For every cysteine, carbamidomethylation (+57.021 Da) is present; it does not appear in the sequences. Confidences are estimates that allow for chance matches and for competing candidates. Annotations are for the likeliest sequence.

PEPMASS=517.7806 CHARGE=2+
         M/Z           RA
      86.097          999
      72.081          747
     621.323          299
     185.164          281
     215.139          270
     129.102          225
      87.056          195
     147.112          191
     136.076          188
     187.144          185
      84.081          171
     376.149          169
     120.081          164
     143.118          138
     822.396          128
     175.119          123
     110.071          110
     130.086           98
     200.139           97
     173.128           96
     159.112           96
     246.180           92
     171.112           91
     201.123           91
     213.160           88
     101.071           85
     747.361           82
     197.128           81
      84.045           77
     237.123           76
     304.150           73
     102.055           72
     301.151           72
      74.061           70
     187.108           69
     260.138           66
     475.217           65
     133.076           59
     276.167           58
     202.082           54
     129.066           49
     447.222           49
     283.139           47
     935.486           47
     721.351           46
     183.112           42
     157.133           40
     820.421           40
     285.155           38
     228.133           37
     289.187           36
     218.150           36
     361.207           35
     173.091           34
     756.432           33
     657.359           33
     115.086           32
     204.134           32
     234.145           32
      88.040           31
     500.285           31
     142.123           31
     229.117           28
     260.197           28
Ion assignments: 147.112 = y1, 218.150 = y2, 721.351 = y6, 820.421 = y7, 215.139 = b2, 129.102 = y1-H2O, 130.086 = y1-NH3, 200.139 = y2-H2O, 201.123 = y2-NH3, 657.359 = y6-CH4SO, 197.128 = b2-H2O, 187.144 = a2, 72.081 = Imm-V, 74.061 = Imm-T, 84.045 = Imm-E-H2O, 84.081 = Imm-K-NH3, 86.097 = Imm-L/I, 87.056 = Imm-N, 102.055 = Imm-E
Assignment: LTVNIM[+15.9949]EAK - moderate, 80%; alternatively another sequence or form - very low, 20%
Measured neutral mass: 1033.547 Da

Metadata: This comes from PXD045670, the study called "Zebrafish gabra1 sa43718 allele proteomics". Sample organism: Danio rerio. Proteolysis: trypsin. For these measurements the instrument was Q Exactive.